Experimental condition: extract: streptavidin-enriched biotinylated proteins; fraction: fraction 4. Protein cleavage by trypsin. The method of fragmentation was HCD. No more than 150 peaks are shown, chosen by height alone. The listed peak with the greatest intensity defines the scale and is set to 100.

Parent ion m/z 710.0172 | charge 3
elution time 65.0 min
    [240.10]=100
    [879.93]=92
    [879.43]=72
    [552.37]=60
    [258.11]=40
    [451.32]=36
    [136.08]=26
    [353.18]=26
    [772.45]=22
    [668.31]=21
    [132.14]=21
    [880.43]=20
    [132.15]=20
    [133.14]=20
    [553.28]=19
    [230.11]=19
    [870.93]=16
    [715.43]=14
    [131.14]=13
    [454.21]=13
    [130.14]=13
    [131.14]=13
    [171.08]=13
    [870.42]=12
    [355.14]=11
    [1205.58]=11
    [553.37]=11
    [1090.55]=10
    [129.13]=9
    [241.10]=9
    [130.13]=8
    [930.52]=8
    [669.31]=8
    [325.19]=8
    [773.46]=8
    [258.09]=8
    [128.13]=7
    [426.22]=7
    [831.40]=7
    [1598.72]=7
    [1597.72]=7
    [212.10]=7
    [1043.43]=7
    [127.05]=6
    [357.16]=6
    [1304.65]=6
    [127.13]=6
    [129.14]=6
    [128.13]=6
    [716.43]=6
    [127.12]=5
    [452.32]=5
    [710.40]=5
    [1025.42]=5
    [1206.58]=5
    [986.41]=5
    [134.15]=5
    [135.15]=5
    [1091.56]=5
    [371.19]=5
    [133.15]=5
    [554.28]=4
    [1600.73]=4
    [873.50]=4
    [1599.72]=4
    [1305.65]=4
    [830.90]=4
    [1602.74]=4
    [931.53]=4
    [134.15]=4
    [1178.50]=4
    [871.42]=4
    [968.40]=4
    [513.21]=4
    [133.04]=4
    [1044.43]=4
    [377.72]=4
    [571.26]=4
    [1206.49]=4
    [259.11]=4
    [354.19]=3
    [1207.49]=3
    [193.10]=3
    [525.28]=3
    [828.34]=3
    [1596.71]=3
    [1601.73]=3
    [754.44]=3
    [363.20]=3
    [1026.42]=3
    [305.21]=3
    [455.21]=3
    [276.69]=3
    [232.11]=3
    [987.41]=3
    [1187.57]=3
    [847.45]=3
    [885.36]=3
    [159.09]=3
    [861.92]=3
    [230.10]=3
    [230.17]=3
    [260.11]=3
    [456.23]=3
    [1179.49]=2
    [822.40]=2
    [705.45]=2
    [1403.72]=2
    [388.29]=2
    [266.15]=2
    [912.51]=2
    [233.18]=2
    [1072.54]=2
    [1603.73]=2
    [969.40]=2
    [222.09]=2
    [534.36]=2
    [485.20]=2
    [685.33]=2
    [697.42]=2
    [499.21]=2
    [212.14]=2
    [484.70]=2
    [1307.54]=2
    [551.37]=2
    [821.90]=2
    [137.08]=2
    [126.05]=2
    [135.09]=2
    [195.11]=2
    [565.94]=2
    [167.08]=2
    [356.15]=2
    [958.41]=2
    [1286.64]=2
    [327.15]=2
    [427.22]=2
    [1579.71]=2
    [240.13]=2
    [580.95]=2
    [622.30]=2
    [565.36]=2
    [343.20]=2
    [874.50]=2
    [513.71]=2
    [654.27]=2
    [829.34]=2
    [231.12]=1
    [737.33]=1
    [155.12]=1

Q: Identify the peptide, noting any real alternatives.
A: [Acetyl]-AGSLPPC[Carbamidomethyl]VVDC[Carbamidomethyl]GTGYTK[TMTpro] (confidence 99%)

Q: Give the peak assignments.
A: tag reporter 127.12, tag reporter 127.13, tag reporter 128.13, tag reporter 128.13, tag reporter 129.13, tag reporter 129.14, tag reporter 130.13, tag reporter 130.14, tag reporter 131.14, tag reporter 131.14, tag reporter 132.14, tag reporter 132.15, Imm-C(cam) 133.04, tag reporter 133.14, tag reporter 133.15, tag reporter 134.15, tag reporter 134.15, tag reporter 135.15, Imm-Y 136.08, Imm-Y 13C 137.08, b2 171.08, internal PP 195.11, internal PC[Carbamidomethyl]-28 230.10, a3 230.11, a3 13C 231.12, internal C[Carbamidomethyl]V-28 232.11, b3-18 240.10, b3-18 13C 241.10, internal PC[Carbamidomethyl] 258.09, b3 258.11, b3 13C 259.11, internal C[Carbamidomethyl]V 260.11, y2^2+ 276.69, cleaved tag 305.21, a4 343.20, b4-18 353.18, b4-18 13C 354.19, internal PPC[Carbamidomethyl] 355.14, internal PPC[Carbamidomethyl] 13C 356.15, internal PC[Carbamidomethyl]V 357.16, b4 371.19, y4-18^2+ 377.72, y1 451.32, y1 13C 452.32, internal PPC[Carbamidomethyl]V 454.21, internal PPC[Carbamidomethyl]V 13C 455.21, internal PC[Carbamidomethyl]VV 456.23, y2-18 534.36, y2 552.37, internal PPC[Carbamidomethyl]VV 553.28, y2 13C 553.37, internal PPC[Carbamidomethyl]VV 13C 554.28, internal PC[Carbamidomethyl]VVD 571.26, internal PPC[Carbamidomethyl]VVD 668.31, internal PPC[Carbamidomethyl]VVD 13C 669.31, y3-18 697.42, y3 715.43, y3 13C 716.43, y4-18 754.44, y4 772.45, y4 13C 773.46, y12-18^2+ 821.90, y12-18^2+ 13C 822.40, y12^2+ 830.90, y12^2+ 13C 831.40, y13-18^2+ 870.42, y13-18^2+ 13C 870.93, y13-18^2+ 13C2 871.42, y5 873.50, y5 13C 874.50, y13^2+ 879.43, y13^2+ 13C 879.93, y13^2+ 13C2 880.43, y6-18 912.51, y6 930.52, y6 13C 931.53, y7-18 1072.54, y7 1090.55, y7 13C 1091.56, y8-18 1187.57, y8 1205.58, y8 13C 1206.58, y9-18 1286.64, y9 1304.65, y9 13C 1305.65, y10 1403.72

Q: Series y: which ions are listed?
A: y1, y2, y3, y4, y5, y6, y7, y8, y9, y10, y12 and y13.

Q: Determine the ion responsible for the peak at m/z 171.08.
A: What appears at m/z 171.08 is b2, namely the first 2 residues (AG), charge 1+.